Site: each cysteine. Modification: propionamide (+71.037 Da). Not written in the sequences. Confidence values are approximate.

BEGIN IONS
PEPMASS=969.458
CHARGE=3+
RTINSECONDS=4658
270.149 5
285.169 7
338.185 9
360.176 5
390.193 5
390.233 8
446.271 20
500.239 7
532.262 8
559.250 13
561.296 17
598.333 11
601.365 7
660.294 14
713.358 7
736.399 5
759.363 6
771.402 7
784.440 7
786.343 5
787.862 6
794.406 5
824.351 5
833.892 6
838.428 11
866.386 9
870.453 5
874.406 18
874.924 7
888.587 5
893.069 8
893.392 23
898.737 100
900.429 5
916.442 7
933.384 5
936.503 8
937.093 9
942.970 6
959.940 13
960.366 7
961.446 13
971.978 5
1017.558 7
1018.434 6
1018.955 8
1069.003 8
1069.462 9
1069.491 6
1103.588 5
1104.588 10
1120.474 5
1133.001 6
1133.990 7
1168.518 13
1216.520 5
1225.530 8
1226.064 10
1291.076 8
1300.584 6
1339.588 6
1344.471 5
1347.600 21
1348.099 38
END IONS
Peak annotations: 446.271 y4, 561.296 y5 +D, 916.442 y8 +SMH, 532.262 y9^2+ +F, 759.363 y13^2+, 787.862 y14^2+ +G, 1133.001 y20^2+, 1168.518 y21^2+ +A, 1225.530 y22^2+ +N, 866.386 y23^3+ +F, 1347.600 y24^2+ +P, 898.737 y24^3+, 771.402 b7, 1216.520 y22-H2O^2+, 1348.099 y24^2+ 13C
Proposed sequence: VLPFNAETCNATGPDLEFSMHDGTIR 0.90
Modifications: only the fixed ones; Molecular formula: C125H192N34O42S2; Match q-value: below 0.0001; Protein's organism: Homo sapiens; Observed mass: 2905.352 Da; Order not fixed by the main ion series: V1-L2, T8-T12, P14-E17, S19-H21, G23-R26

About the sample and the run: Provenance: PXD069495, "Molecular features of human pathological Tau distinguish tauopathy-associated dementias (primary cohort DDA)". Source species: Homo sapiens. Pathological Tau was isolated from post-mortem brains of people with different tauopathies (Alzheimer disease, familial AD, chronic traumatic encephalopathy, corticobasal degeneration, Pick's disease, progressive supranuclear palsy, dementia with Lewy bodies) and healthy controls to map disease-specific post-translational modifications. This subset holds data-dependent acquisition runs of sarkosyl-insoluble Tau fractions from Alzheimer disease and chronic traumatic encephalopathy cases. Sample details: material: cerebral cortex; clinical group: chronic traumatic encephalopathy; extract: sarkosyl-insoluble fraction. Peptides were generated by digestion with trypsin. Analysis was carried out on timsTOF Pro.